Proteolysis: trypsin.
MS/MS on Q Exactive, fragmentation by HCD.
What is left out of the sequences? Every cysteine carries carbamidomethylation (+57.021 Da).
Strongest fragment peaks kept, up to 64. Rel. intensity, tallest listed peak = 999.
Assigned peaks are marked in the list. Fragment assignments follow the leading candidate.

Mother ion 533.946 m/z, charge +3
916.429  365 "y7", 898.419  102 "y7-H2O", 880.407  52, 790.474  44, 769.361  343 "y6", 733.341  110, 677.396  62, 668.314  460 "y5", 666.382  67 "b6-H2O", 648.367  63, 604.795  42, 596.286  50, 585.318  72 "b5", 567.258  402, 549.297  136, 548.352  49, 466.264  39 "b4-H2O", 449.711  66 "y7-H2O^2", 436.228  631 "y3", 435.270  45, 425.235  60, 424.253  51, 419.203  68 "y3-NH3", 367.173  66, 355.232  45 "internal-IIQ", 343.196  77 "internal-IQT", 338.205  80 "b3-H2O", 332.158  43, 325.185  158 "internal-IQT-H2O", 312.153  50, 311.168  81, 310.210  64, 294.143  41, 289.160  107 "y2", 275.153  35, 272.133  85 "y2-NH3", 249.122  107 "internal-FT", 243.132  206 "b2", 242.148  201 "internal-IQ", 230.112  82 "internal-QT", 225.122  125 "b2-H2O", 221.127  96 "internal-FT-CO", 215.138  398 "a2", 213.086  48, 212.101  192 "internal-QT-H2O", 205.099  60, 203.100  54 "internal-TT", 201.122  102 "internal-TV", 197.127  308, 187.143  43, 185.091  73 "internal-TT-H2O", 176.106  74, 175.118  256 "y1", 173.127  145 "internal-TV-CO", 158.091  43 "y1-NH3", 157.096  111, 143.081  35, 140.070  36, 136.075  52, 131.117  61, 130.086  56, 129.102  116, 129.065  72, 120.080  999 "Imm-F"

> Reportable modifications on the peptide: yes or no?
No, there is none to report.

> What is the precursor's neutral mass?
Mass (neutral) 1598.816 Da, computed as (m/z − 1.00728) × 3.

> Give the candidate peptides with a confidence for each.
1. EIIQTVFTTMFNR | very strong

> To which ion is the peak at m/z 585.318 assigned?
m/z 585.318 = b5; the first 5 residues (EIIQT), charge 1+.

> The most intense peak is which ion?
The m/z 120.080 peak is Imm-F, meaning the immonium ion of phenylalanine.

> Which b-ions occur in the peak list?
b2 and b5.

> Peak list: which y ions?
y1, y2, y3, y5, y6 and y7.